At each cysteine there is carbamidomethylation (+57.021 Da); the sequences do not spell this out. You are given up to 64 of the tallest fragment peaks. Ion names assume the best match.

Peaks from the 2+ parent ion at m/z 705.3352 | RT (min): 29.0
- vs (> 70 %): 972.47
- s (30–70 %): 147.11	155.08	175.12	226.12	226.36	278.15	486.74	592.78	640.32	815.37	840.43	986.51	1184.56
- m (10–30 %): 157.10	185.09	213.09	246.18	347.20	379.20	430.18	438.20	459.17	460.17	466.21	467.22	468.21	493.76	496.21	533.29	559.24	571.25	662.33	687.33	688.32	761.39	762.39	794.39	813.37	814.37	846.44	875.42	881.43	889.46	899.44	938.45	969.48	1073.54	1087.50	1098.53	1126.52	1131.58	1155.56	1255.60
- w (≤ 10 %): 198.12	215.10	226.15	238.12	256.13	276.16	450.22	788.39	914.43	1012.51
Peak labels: 175.12: y1 +R; 788.39: y7; 875.42: y8 +S; 972.47: y9 +P; 486.74: y9++; 1087.50: y10 +D; 1184.56: y11 +P; 592.78: y11++; 1255.60: y12 +A; 155.08: b2 +GP; 226.12: b3 +A; 438.20: b5 +PD; 198.12: a3; 238.12: internal PSA-H2O; 256.13: internal PSA; 468.21: internal PDPSA
Call: GPAPDPSAQDELGR
How sure: very strong, 99%
Competing matches: none found
Modified residues: none
Formula: C58H92N18O23
Monoisotopic mass: 1408.6583 Da
Error: -1.7 ppm
Matched intensity: 33%
Cleavages seen: 7 of 13
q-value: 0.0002
Protein match: Phosphatidylinositol-3,5-bisphosphate 3-phosphatase MTMR4 (MTMR4, Q9NYA4)
Protein positions: 730-743
Species: Homo sapiens
Precursor neutral mass: 1408.656 Da

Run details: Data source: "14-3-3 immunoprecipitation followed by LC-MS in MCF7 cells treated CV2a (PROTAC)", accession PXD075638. The sample material stems from Homo sapiens. Sample details: strain: MCF7; material: cells; extract: pan-14-3-3 immunoprecipitation. Protease used: trypsin. Recorded with HCD fragmentation (instrument: Orbitrap Exploris 480).